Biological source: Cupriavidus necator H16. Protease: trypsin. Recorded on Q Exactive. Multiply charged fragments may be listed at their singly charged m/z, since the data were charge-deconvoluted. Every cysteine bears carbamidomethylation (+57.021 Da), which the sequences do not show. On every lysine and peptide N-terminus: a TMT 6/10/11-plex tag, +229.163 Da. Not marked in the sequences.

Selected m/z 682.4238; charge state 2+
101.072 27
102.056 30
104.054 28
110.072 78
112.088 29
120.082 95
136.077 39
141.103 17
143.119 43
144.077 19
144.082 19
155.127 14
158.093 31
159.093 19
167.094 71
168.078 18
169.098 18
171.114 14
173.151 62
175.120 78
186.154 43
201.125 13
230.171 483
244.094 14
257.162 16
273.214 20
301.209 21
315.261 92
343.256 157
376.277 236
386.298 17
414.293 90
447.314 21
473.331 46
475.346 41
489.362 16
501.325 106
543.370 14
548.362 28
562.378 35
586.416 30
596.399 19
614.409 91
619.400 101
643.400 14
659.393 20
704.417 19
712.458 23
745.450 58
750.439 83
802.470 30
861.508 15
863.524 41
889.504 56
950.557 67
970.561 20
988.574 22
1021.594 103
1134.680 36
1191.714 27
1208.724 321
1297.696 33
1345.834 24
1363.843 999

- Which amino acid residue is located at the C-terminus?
  K = lysine.

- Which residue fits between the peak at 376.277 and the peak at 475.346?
  The residue matching the gap of 99.069 is valine (V), residue mass 99.068.

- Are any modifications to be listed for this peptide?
  No modifications to list.

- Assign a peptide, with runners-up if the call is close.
  LASLMGSVK (prob. 0.99)

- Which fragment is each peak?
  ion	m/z
immonium M	104.05
intact tag	230.17
a1	315.26
b1	343.26
y1	376.28
a2	386.30
b2	414.29
a3	473.33
y2	475.35
b3	501.33
y3	562.38
a4	586.42
b4-18	596.40
b4	614.41
y4	619.40
b5	745.45
y5	750.44
b6	802.47
a7	861.51
y6	863.52
b7	889.50
y7	950.56
b8-18	970.56
b8	988.57
y8	1021.59
p	1363.84

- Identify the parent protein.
  Carbohydrate kinase family protein (H16_A3176, Q0K6X0), residues 278 to 286.

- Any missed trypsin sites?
  It has none.

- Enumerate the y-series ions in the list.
  y1, y2, y3, y4, y5, y6, y7 and y8.

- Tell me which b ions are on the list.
  b1, b2, b3, b4, b5, b6, b7 and b8.